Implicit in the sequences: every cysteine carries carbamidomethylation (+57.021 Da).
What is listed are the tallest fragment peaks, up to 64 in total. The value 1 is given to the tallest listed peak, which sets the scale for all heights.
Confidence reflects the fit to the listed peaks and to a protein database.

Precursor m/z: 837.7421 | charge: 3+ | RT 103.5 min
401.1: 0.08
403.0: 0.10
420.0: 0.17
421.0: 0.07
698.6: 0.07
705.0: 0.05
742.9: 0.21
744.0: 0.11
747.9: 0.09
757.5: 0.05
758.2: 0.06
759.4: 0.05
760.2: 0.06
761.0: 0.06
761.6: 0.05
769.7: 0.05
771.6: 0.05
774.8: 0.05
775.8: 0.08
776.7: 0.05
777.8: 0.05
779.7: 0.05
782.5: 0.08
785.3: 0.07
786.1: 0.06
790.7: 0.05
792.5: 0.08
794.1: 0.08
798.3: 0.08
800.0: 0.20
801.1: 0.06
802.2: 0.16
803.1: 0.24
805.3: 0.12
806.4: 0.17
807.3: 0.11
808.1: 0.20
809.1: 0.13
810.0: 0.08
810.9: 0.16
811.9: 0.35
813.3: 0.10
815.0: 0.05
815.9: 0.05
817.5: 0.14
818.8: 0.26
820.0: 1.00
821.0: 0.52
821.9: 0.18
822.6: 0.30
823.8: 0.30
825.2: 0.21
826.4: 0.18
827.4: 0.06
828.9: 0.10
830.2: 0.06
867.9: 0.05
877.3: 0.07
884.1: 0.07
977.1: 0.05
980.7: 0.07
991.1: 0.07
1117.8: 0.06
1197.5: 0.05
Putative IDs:
#1 SVSQLMNLMDQFMENPLLSASR (confidence 0.60)
Ions assigned: y4 (420.0); y10 (1117.8); y14^2 (820.0); y14-H2O^2 (810.9); y4+i (421.0)

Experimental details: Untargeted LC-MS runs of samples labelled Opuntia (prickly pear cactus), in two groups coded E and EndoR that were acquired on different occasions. Digestion enzyme: trypsin. Fragmentation by CID. Fragment m/z values are accurate only to about 0.5.